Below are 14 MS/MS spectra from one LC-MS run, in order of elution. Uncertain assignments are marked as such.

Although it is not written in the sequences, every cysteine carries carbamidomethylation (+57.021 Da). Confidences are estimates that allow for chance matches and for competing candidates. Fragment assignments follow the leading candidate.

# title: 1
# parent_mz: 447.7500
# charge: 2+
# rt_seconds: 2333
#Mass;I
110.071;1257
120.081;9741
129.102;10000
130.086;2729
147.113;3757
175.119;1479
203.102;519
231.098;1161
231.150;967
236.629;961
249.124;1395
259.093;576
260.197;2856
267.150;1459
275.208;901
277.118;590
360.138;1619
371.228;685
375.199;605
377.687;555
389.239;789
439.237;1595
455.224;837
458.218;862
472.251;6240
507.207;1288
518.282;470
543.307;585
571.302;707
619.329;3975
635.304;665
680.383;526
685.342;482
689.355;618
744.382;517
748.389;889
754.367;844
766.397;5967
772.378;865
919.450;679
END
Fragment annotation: 147.11 (y1), 260.20 (y2), 389.24 (y3), 518.28 (y4), 619.33 (y5), 766.40 (y6), 635.30 (b5), 748.39 (b6), 129.10 (y1-H2O), 130.09 (y1-NH3), 371.23 (y3-H2O), 439.24 (p-NH3++), 203.10 (int. TE-CO), 231.10 (int. TE), 249.12 (int. FT), 259.09 (int. EE), 360.14 (int. TEE), 507.21 (int. FTEE), 120.08 (immonium F)
Call: KFTEELK [very high, 99%]
Calculated monoisotopic mass: 893.4858 Da | Observed mass: 893.485 Da
Apparently also in the isolation window: RPGM(ox)INSVPAER/3 at m/z 448.23, with 175.12 (y1), 375.20 (y3), 458.22 (b4), 472.25 (y4), 571.30 (b5), 685.34 (b6), 772.38 (b7)

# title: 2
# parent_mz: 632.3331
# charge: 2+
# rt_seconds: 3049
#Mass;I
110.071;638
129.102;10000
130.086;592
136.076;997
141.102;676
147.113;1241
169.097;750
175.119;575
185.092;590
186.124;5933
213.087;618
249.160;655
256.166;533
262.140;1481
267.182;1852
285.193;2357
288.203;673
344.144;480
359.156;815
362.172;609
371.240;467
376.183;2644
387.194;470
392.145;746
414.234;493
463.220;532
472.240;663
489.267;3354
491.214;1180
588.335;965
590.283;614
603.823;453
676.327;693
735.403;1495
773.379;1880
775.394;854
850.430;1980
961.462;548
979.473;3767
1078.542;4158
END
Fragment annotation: 147.11 (y1), 262.14 (y2), 376.18 (y3), 489.27 (y4), 588.34 (y5), 735.40 (y6), 850.43 (y7), 979.47 (y8), 1078.54 (y9), 603.82 (y10++), 186.12 (b2), 285.19 (b3), 414.23 (b4), 676.33 (b6), 775.39 (b7), 129.10 (y1-H2O), 130.09 (y1-NH3), 359.16 (y3-NH3), 472.24 (y4-NH3), 961.46 (y8-H2O), 169.10 (b2-NH3), 267.18 (b3-H2O), 344.14 (int. VED), 362.17 (int. DFV), 392.15 (int. EDF), 491.21 (int. VEDF)
Call: GKVEDFVLNDK [very high, 99%]
Calculated monoisotopic mass: 1262.6507 Da | Observed mass: 1262.652 Da

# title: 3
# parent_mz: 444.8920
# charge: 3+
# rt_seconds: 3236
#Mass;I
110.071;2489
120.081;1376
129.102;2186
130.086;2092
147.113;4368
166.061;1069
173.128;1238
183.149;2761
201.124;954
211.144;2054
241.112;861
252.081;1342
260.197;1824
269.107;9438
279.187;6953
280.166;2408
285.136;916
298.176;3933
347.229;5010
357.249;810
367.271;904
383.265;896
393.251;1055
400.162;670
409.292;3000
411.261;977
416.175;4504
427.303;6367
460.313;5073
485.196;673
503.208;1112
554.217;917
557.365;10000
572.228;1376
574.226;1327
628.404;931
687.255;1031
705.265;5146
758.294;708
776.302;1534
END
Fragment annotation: 147.11 (y1), 260.20 (y2), 347.23 (y3), 460.31 (y4), 557.37 (y5), 279.19 (y5++), 628.40 (y6), 269.11 (b2), 416.18 (b3), 503.21 (b4), 705.27 (b6), 776.30 (b7), 129.10 (y1-H2O), 130.09 (y1-NH3), 485.20 (b4-H2O), 572.23 (b5-H2O), 687.26 (b6-H2O), 758.29 (b7-H2O), 241.11 (a2), 173.13 (int. LS-CO), 183.15 (int. PL-CO), 201.12 (int. LS), 211.14 (int. PL), 280.17 (int. PLS-H2O), 285.14 (int. HF), 298.18 (int. PLS), 411.26 (int. PLSI), 110.07 (immonium H), 120.08 (immonium F)
Call: MHFSSDAPLSIK [very high, 99%]
Calculated monoisotopic mass: 1331.6544 Da | Observed mass: 1331.654 Da

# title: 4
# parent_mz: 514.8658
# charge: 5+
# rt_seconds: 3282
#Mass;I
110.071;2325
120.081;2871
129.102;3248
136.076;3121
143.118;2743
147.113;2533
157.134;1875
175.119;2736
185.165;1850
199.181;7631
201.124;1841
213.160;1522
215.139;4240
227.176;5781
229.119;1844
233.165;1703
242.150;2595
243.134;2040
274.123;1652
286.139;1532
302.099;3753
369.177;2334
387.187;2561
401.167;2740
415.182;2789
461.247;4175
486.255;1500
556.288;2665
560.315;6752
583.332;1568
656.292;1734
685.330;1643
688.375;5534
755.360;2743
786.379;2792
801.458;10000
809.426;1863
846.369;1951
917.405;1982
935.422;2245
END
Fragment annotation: 175.12 (y1), 583.33 (y5), 809.43 (y7), 143.12 (a2), 110.07 (immonium H)
Call: AVIMCDSHHVILSAVQPETVAHR [low, 60%]
Observed mass: 2569.293 Da

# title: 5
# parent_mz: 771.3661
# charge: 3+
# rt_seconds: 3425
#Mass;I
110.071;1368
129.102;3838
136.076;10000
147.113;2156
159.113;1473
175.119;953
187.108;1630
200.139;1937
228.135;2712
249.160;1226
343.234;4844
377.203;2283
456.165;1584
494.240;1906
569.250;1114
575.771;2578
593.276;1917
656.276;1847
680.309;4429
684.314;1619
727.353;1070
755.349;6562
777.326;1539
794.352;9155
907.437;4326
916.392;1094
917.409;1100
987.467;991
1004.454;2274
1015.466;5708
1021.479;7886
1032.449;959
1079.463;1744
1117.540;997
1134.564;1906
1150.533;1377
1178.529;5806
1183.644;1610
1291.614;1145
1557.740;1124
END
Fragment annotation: 147.11 (y1), 377.20 (y3), 593.28 (y5), 680.31 (y6), 794.35 (y7), 907.44 (y8), 1021.48 (y9), 1134.56 (y10), 1557.74 (y13), 187.11 (b2), 684.31 (b6), 755.35 (b7), 1015.47 (b9), 1178.53 (b10), 1291.61 (b11), 129.10 (y1-H2O), 777.33 (y7-NH3), 1004.45 (y9-NH3), 1117.54 (y10-NH3), 159.11 (a2), 727.35 (a7), 987.47 (a9), 1150.53 (a10), 200.14 (int. IN-CO), 228.14 (int. IN), 456.17 (int. SCHA), 110.07 (immonium H), 136.08 (immonium Y)
Call: VSLSCHAPYYINLNSSETEK [very high, 99%]
Calculated monoisotopic mass: 2311.0791 Da | Observed mass: 2311.076 Da

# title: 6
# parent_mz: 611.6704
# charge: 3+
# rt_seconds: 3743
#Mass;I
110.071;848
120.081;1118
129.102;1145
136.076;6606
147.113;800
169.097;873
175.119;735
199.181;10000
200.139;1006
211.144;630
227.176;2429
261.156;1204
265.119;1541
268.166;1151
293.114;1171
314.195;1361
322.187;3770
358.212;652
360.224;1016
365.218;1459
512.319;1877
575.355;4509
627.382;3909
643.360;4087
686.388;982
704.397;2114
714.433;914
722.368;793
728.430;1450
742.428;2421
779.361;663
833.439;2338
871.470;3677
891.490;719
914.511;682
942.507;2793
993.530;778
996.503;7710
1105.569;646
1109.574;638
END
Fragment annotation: 147.11 (y1), 261.16 (y2), 360.22 (y3), 627.38 (y6), 314.20 (y6++), 728.43 (y7), 891.49 (y8), 512.32 (b4), 643.36 (b5), 322.19 (b5++), 742.43 (b6), 871.47 (b7), 942.51 (b8), 1105.57 (b9), 129.10 (y1-H2O), 714.43 (a6), 914.51 (a8), 169.10 (int. PA), 199.18 (int. IL-CO), 227.18 (int. IL), 265.12 (int. YT), 268.17 (int. PAV), 136.08 (immonium Y)
Call: RILEMVEAYTPAVVNK [very high, 99%]
Calculated monoisotopic mass: 1831.9866 Da | Observed mass: 1831.989 Da

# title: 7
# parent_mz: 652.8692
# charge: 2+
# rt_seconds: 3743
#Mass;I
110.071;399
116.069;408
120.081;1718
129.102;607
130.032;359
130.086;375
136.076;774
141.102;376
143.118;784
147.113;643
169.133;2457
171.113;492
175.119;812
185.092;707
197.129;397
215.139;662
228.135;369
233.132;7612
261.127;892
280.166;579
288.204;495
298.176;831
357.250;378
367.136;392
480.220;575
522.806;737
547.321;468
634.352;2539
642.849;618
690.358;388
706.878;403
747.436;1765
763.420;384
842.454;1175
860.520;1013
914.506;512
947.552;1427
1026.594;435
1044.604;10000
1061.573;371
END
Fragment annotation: 175.12 (y1), 288.20 (y2), 547.32 (y5), 634.35 (y6), 747.44 (y7), 860.52 (y8), 947.55 (y9), 1044.60 (y10), 522.81 (y10++), 261.13 (b2), 1026.59 (y10-H2O), 197.13 (b2-CH4SO), 233.13 (a2), 185.09 (int. PS), 215.14 (int. TL), 280.17 (int. IPS-H2O), 298.18 (int. IPS)
Call: M(ox)IPSLISASTLR [very high, 99%]
Calculated monoisotopic mass: 1303.7170 Da | Observed mass: 1303.724 Da

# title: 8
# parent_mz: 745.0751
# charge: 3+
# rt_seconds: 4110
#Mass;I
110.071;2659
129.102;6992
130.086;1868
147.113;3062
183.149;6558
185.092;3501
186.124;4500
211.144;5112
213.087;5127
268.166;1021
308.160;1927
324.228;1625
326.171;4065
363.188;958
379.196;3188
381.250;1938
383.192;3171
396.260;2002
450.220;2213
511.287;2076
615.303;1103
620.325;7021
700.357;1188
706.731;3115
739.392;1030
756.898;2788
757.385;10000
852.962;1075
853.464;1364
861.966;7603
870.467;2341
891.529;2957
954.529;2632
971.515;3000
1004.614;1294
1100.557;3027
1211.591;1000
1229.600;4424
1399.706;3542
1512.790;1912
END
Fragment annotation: 147.11 (y1), 363.19 (y3), 450.22 (y4), 620.33 (y6), 757.39 (y7), 379.20 (y7++), 870.47 (y8), 971.52 (y9), 1100.56 (y10), 1229.60 (y11), 615.30 (y11++), 1399.71 (y13), 700.36 (y13++), 1512.79 (y14), 756.90 (y14++), 861.97 (y16++), 954.53 (y18++), 706.73 (y20+++), 213.09 (b2), 326.17 (b3), 383.19 (b4), 511.29 (b5), 891.53 (b9), 1004.61 (b10), 129.10 (y1-H2O), 130.09 (y1-NH3), 1211.59 (y11-H2O), 852.96 (y16-H2O++), 308.16 (b3-H2O), 185.09 (a2), 739.39 (p-NH3+++), 183.15 (int. PL-CO), 186.12 (int. GK), 211.14 (int. PL), 268.17 (int. PLG), 324.23 (int. PIL), 381.25 (int. PILG), 396.26 (int. PLGK), 110.07 (immonium H), 853.46 (y16-H2O++ isotope)
Call: DPLGKPILGIEETIHGLSSEK [very high, 99%]
Calculated monoisotopic mass: 2232.2002 Da | Observed mass: 2232.203 Da

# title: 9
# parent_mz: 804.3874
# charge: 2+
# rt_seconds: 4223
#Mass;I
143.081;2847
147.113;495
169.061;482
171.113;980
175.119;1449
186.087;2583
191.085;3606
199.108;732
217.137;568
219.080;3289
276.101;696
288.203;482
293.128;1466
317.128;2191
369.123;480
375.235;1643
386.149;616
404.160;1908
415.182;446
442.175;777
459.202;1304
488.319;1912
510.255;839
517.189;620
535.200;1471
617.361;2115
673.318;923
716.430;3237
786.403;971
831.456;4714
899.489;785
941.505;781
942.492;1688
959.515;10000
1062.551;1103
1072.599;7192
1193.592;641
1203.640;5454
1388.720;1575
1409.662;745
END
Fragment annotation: 147.11 (y1), 510.26 (y4), 673.32 (y5), 786.40 (y6), 899.49 (y7), 1062.55 (y8), 1193.59 (y9), 1409.66 (y11), 199.11 (b2), 415.18 (b4), 171.11 (a2)
Call: TPSEMYLLYSFEK [high, 90%]
Calculated monoisotopic mass: 1606.7589 Da | Observed mass: 1606.760 Da

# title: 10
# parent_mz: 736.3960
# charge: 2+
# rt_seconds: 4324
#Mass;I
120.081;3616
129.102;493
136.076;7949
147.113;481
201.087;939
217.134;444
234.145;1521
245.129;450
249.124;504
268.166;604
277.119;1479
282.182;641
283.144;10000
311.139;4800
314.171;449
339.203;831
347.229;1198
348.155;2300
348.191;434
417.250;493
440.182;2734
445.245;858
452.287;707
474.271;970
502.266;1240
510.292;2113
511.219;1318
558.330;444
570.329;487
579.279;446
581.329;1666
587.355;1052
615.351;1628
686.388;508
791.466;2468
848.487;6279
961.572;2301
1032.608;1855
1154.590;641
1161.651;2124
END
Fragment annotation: 147.11 (y1), 234.15 (y2), 347.23 (y3), 510.29 (y4), 581.33 (y5), 791.47 (y7), 848.49 (y8), 961.57 (y9), 1032.61 (y10), 1161.65 (y11), 311.14 (b2), 440.18 (b3), 511.22 (b4), 129.10 (y1-H2O), 283.14 (a2), 201.09 (int. EA), 249.12 (int. FE-CO), 268.17 (int. LGP), 277.12 (int. FE), 282.18 (int. PLA), 314.17 (int. EAL), 339.20 (int. ALGP), 348.16 (int. FEA), 348.19 (int. LAY), 445.25 (int. PLAY), 558.33 (int. PLAYI), 120.08 (immonium F), 136.08 (immonium Y)
Call: YFEALGPLAYISK [very high, 99%]
Calculated monoisotopic mass: 1470.7759 Da | Observed mass: 1470.777 Da

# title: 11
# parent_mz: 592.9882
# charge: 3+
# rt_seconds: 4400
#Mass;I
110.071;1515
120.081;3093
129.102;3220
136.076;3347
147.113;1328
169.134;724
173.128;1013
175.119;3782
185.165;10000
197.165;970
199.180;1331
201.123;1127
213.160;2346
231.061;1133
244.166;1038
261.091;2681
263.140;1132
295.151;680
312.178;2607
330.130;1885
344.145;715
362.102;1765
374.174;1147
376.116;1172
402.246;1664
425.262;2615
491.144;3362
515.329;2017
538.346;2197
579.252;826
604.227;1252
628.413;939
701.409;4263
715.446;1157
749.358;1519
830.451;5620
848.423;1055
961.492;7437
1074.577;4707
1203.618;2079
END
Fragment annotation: 147.11 (y1), 579.25 (b5), 749.36 (b7), 848.42 (b8), 961.49 (b9), 1074.58 (b10), 129.10 (y1-H2O), 344.15 (int. IDD), 136.08 (immonium Y)
Call: RSDGYLGVLIDDLVNK [high, 90%]
Calculated monoisotopic mass: 1775.9418 Da | Observed mass: 1775.943 Da
Apparently also in the isolation window: IVDDMELMEYLIHR/3 at m/z 592.96, with 175.12 (y1), 213.16 (b2), 312.18 (y2), 425.26 (y3), 538.35 (y4), 701.41 (y5), 830.45 (y6), 1203.62 (y9)

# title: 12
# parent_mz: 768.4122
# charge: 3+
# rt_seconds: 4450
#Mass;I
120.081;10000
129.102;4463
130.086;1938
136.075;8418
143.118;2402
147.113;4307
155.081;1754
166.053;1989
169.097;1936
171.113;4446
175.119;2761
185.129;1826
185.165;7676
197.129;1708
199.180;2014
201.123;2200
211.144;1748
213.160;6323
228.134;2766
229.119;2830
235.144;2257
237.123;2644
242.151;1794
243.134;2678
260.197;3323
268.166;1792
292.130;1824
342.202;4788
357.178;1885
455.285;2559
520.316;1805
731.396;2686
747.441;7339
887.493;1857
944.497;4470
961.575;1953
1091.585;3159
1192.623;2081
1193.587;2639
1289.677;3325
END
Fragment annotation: 147.11 (y1), 260.20 (y2), 731.40 (y6), 887.49 (y8), 944.50 (y9), 1091.59 (y10), 1192.62 (y11), 1289.68 (y12), 213.16 (b2), 342.20 (b3), 455.29 (b4), 129.10 (y1-H2O), 130.09 (y1-NH3), 185.17 (a2), 169.10 (int. AP), 201.12 (int. VE-CO), 228.13 (int. NL), 229.12 (int. VE), 243.13 (int. EL), 357.18 (int. NLE), 120.08 (immonium F)
Call: IVELVELM(ox)APTFGGVNLEDIK [very high, 99%]
Calculated monoisotopic mass: 2302.2130 Da | Observed mass: 2302.215 Da

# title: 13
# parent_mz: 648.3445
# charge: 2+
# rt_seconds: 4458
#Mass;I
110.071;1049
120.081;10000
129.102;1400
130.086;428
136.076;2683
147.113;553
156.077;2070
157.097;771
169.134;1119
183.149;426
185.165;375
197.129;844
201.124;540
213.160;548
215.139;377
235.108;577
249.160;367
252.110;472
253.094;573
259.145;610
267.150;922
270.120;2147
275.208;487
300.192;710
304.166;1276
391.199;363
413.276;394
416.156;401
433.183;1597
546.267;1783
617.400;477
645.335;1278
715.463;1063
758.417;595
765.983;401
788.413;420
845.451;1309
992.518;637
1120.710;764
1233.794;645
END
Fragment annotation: 156.08 (y1), 270.12 (y2), 433.18 (y3), 546.27 (y4), 645.34 (y5), 758.42 (y6), 845.45 (y7), 992.52 (y8), 157.10 (b2), 304.17 (b3), 252.11 (y2-H2O), 253.09 (y2-NH3), 416.16 (y3-NH3), 129.10 (a2), 185.17 (int. LV-CO), 201.12 (int. SL), 213.16 (int. LV), 235.11 (int. FS), 300.19 (int. SLV), 391.20 (int. LYN), 413.28 (int. SLVL), 110.07 (immonium H), 120.08 (immonium F), 136.08 (immonium Y)
Call: VGFFSLVLYNH [very high, 99%]
Calculated monoisotopic mass: 1294.6710 Da | Observed mass: 1294.674 Da

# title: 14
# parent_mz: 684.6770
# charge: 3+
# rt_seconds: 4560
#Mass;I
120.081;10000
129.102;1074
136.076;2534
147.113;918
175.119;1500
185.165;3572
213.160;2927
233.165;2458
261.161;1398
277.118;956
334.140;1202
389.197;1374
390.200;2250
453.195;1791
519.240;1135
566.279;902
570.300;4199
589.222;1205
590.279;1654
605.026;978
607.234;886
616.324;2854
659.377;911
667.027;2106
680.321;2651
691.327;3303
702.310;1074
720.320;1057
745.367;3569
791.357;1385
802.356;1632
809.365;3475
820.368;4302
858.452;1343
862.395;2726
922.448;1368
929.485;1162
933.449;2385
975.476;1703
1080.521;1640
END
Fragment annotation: 175.12 (y1), 453.20 (y3), 566.28 (y4), 680.32 (y5), 809.37 (y6), 922.45 (y7), 213.16 (b2), 659.38 (b6), 389.20 (y3-CH4SO), 616.32 (y5-CH4SO), 745.37 (y6-CH4SO), 791.36 (y6-H2O), 858.45 (y7-CH4SO), 929.49 (y8-CH4SO), 975.48 (y8-H2O), 185.17 (a2), 233.17 (int. LF-CO), 261.16 (int. LF), 277.12 (int. FE), 334.14 (int. FEG), 120.08 (immonium F)
Call: VLFEGLSPSEALENLMM(ox)R [low, 50%]; VLFEGLSPSEALENLM(ox)MR [low, 40%]
Observed mass: 2051.009 Da
Apparently also in the isolation window: EGYEQIAAIFLETAENEK/3 at m/z 685.67, with 147.11 (y1), 390.20 (y3), 519.24 (y4), 590.28 (y5), 607.23 (b5), 691.33 (y6), 720.32 (b6), 820.37 (y7), 862.40 (b8), 933.45 (y8), 1080.52 (y9)

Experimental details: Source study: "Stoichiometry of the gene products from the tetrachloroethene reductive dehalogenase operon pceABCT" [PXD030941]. The sample originates from Dehalobacter restrictus. Cell-free extracts and soluble and membrane fractions from cultures grown on H2 with tetrachloroethene were analysed by discovery shotgun proteomics. These runs guided peptide selection for a targeted, heavy-peptide quantification. Cleavage enzyme: trypsin. Fragmentation was carried out by HCD, with Orbitrap Exploris 480 as the instrument.